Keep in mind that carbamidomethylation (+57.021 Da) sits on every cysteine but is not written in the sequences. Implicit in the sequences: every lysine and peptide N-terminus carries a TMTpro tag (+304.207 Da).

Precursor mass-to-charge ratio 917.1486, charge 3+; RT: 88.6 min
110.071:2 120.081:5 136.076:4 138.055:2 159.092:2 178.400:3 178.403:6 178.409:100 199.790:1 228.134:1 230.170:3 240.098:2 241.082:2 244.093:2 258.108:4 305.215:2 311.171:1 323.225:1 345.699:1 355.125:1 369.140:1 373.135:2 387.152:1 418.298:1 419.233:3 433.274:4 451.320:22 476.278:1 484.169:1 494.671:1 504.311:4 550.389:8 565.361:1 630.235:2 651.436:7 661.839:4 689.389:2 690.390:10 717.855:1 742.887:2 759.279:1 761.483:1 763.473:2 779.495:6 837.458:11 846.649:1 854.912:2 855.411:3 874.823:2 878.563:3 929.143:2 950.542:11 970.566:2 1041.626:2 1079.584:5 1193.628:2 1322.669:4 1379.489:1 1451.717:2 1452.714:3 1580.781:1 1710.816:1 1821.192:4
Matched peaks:
y1 +K: 451.320
y2 +V: 550.389
y3 +T: 651.436
y4 +Q: 779.495
y5 +V: 878.563
y6 +Y: 1041.626
b1 +Q: 433.274
b2 +A: 504.311
b3 +W: 690.390
b4 +F: 837.458
b5 +I: 950.542
b6 +E: 1079.584
b7 +N: 1193.628
b8 +E: 1322.669
b9 +E: 1451.717
y4-H2O: 761.483
internal ENE-H2O: 355.125
internal EEQ-H2O: 369.140
internal ENE: 373.135
internal EEQ: 387.152
imm F: 120.081
imm Y: 136.076
imm W: 159.092
intact tag: 305.215
b9 iso1: 1452.714
Peptide: QAWFIENEEQEYVQTVK
ID confidence: 99%
Competing matches: none
PTMs: only the fixed ones; Elemental formula: C113[13C]14H191N25[15N]4O38; Precursor mass error: -0.6 ppm; Share of listed intensity explained: 42%; Protein match: Annexin A1 (ANXA1, P04083); Species: Homo sapiens; Measured neutral mass: 2748.424 Da

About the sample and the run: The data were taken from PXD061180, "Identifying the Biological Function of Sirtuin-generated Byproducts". This one is from Homo sapiens. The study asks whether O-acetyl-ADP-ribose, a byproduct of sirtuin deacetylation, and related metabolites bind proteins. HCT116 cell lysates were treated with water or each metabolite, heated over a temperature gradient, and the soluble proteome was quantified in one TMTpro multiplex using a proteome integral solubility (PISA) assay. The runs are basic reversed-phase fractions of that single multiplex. Sample conditions: strain: HCT116; material: cell lysate; extract: soluble fraction after 48-58 °C heat gradient; multiplexed treatments: water control, O-acetyl-ADP-ribose, ADP-ribose, nicotinamide, NAD, AMP (1 mM each). Protease used: trypsin. Instrument: Orbitrap Fusion Lumos (fragmentation by HCD).